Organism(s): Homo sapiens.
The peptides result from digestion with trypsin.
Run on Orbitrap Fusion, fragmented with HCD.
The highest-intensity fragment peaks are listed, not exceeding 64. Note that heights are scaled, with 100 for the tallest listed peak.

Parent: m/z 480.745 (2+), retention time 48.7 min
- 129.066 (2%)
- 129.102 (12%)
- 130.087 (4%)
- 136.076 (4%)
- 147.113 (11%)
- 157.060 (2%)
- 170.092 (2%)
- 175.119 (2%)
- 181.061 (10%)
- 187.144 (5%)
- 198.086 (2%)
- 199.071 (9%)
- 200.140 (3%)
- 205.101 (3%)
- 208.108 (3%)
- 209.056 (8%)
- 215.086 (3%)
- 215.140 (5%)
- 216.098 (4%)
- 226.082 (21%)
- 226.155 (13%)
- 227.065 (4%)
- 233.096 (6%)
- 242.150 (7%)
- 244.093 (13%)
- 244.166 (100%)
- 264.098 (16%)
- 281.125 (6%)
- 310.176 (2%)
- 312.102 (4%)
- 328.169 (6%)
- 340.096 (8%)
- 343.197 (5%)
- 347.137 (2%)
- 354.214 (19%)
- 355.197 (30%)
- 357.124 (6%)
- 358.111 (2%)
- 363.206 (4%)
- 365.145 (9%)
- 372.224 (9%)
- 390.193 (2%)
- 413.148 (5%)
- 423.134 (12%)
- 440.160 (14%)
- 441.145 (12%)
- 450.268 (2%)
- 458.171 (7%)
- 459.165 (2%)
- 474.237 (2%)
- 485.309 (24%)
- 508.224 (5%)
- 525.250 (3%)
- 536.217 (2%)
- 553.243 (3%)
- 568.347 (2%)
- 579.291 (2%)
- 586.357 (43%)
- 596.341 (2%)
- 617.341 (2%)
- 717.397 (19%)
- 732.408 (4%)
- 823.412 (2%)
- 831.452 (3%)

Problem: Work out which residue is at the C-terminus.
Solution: K (lysine).

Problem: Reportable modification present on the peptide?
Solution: No, none.

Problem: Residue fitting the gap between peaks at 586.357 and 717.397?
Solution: The gap is 131.040, which matches methionine (M), residue mass 131.040.

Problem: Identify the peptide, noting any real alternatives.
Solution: ENMTLQPK
Probability: 99%

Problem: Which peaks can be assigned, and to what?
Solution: 244.166 is y2, 586.357 is y5, 355.197 is y3-17, 485.309 is y4, 226.082 is b2-18, 354.214 is y3-18, 717.397 is y6, 226.155 is y2-18, 244.093 is b2, 129.102 is y1-18, 147.113 is y1, 372.224 is y3, 242.150 is internal-LQ, 458.171 is b4-18, 357.124 is b3-18, 233.096 is internal-MT, 187.144 is internal-TL-28, 215.140 is internal-TL, 343.197 is internal-TLQ, 216.098 is a2, 130.087 is y1-17, 227.065 is b2-17, 215.086 is internal-MT-18, 205.101 is internal-MT-28, 568.347 is y5-18, 474.237 is internal-MTLQ, 358.111 is b3-17, 347.137 is a3

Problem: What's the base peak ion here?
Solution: The ion at m/z 244.166 is y2, corresponding to the last 2 residues (PK), charge 1+.

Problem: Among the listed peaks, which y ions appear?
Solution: y1, y2, y3, y4, y5 and y6.

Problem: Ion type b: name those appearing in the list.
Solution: b2.

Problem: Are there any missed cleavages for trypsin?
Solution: No missed cleavages.